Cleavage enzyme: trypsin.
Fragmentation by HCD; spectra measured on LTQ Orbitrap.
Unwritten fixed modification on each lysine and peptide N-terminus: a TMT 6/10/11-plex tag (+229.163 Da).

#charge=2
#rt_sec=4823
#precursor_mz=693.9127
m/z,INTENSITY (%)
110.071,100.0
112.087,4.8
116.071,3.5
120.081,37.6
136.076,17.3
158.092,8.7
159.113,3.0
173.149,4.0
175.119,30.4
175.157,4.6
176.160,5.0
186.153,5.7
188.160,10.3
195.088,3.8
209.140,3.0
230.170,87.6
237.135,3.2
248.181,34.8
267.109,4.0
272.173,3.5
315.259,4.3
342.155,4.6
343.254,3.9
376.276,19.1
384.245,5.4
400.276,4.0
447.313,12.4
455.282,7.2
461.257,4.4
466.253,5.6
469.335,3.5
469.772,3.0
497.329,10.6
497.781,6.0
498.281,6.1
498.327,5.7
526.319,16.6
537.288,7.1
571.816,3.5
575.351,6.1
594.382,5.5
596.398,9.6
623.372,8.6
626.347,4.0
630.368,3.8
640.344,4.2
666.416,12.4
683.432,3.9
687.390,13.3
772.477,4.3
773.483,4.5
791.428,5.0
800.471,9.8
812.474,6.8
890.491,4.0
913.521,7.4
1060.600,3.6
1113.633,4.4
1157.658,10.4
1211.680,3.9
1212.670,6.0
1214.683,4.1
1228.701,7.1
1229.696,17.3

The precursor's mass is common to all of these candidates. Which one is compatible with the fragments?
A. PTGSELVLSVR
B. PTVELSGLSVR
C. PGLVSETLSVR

Candidate C: PGLVSETLSVR. Series b and y, matched ions: 4 for A, 4 for B and 12 for C.

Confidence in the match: 99%
Fragment assignments: 230.170 [intact tag] | 175.119 [y1] | 497.329 [b3] | 596.398 [b4] | 158.092 [y1-NH3] | 913.521 [b7] | 812.474 [b6] | 575.351 [y5] | 384.245 [b2] | 791.428 [y7] | 112.087 [imm R-NH3] | 1113.633 [b9] | 890.491 [y8] | 683.432 [b5] | 1060.600 [y10] | 469.335 [a3]